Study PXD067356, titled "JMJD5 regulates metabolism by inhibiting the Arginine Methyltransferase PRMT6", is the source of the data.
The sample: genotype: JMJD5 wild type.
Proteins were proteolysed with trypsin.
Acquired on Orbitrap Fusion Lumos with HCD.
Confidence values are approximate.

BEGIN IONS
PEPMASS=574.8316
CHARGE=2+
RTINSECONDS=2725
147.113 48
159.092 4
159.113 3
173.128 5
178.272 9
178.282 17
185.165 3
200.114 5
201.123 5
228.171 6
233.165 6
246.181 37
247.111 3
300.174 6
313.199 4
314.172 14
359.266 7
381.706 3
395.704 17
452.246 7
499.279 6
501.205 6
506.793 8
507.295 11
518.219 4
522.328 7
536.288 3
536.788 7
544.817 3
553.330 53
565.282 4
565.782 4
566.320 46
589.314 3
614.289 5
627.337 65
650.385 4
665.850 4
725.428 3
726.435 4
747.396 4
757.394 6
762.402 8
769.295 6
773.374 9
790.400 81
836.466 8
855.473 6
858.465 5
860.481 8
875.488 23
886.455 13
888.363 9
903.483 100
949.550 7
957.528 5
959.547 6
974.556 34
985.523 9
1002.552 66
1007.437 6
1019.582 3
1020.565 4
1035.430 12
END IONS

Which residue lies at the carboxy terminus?
K, that is, lysine.

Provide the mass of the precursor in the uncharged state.
M = (m/z − 1.00728) × 2 = 1147.649 Da.

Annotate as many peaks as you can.
147.113 (y1), 246.181 (y2), 359.266 (y3), 522.328 (y4), 650.385 (y5), 836.466 (y6), 949.550 (y7), 200.114 (b1), 313.199 (b2), 499.279 (b3), 627.337 (b4), 314.172 (b4 2+), 790.400 (b5), 395.704 (b5 2+), 903.483 (b6), 452.246 (b6 2+), 1002.552 (b7), 228.171 (y2-H2O), 773.374 (b5-NH3), 886.455 (b6-NH3), 985.523 (b7-NH3), 762.402 (a5), 875.488 (a6), 974.556 (a7), 566.320 (prec-NH3 2+), 159.092 (immonium W)

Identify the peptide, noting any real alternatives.
(+43.01)-RLWQYLVK
Reliability: 85%

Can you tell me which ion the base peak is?
m/z 903.483 corresponds to b6, i.e. the first 6 residues (RLWQYL), charge 1+.

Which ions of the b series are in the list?
b1, b2, b3, b4, b5, b6 and b7.

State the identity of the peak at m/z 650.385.
The peak at m/z 650.385 is the ion y5, which here means the last 5 residues (QYLVK), charge 1+.